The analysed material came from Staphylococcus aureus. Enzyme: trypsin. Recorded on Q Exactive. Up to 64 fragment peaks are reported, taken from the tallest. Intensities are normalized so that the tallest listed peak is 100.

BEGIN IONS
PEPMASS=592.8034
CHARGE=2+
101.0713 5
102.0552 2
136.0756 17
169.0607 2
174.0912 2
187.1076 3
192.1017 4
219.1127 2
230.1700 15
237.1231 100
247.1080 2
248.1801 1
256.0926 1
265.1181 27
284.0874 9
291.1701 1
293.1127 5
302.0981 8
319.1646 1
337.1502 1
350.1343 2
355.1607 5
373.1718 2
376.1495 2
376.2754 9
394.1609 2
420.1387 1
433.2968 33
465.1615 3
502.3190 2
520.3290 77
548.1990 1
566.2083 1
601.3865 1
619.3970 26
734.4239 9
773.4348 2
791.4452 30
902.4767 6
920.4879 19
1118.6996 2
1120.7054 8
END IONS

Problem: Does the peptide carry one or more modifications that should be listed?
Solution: Yes. The peptide carries the following: a TMT 6/10/11-plex tag on K9.

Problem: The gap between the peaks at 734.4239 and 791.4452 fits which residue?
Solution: Delta = 57.0213; match: glycine (G) (residue mass 57.0215).

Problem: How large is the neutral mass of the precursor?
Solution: Mass (neutral) 1183.592 Da, computed as (m/z − 1.00728) × 2.

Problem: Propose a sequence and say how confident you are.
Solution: TYEGDVSGK[TMT6plex], probability 0.99

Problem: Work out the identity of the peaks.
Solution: immonium E = 102.06, immonium Y = 136.08, int VS = 187.11, cleaved tag = 230.17, a2 = 237.12, b2-18 = 247.11, b2 = 265.12, int EGD-18 = 284.09, int YE = 293.11, int EGD = 302.10, int YEG = 350.13, b3-18 = 376.15, y1 = 376.28, b3 = 394.16, y2 = 433.30, int YEGD = 465.16, y3-18 = 502.32, y3 = 520.33, b5-18 = 548.20, b5 = 566.21, y4-18 = 601.39, y4 = 619.40, y5 = 734.42, y6-18 = 773.43, y6 = 791.45, y7-18 = 902.48, y7 = 920.49

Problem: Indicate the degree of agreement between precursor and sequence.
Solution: That is an error of -0.1 ppm, since the calculated m/z is 592.8035.

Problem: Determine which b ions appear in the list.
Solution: b2, b3 and b5.

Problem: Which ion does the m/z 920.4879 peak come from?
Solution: Identity of m/z 920.4879: y7 - the last 7 residues (EGDVSGK), charge 1+.